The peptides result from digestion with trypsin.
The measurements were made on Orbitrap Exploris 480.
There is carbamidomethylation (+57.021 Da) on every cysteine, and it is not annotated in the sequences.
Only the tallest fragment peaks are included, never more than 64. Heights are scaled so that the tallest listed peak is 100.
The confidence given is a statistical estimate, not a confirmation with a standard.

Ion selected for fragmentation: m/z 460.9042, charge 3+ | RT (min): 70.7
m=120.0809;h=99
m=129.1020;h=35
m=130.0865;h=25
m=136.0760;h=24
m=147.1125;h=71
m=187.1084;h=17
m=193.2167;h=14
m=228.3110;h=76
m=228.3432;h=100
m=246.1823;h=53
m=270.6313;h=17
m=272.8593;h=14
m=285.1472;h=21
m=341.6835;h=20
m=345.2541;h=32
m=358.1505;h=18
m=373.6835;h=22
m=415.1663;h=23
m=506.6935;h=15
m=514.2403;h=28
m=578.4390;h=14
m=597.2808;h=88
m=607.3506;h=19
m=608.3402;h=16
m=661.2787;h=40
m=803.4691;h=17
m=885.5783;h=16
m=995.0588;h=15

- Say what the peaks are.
  120.0809 = imm(F), 129.1020 = y(1)-H2O, 130.0865 = y(1)-NH3, 136.0760 = imm(Y), 147.1125 = y(1), 246.1823 = y(2), 345.2541 = y(3), 358.1505 = internal GYH, 415.1663 = b(4), 514.2403 = b(5), 597.2808 = b(6)-CH4SO, 607.3506 = y(5), 661.2787 = b(6), 803.4691 = y(7)-CH4SO

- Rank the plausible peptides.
  1) GGYHVM(+15.99)IFDVVK (99%)

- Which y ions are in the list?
  y1, y2, y3 and y5.

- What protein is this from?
  Uncharacterized protein conserved in bacteria (NCTC10529_01164, A0AAX2J3Q9), residues 102 to 113.

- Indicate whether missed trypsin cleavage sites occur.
  Zero missed sites.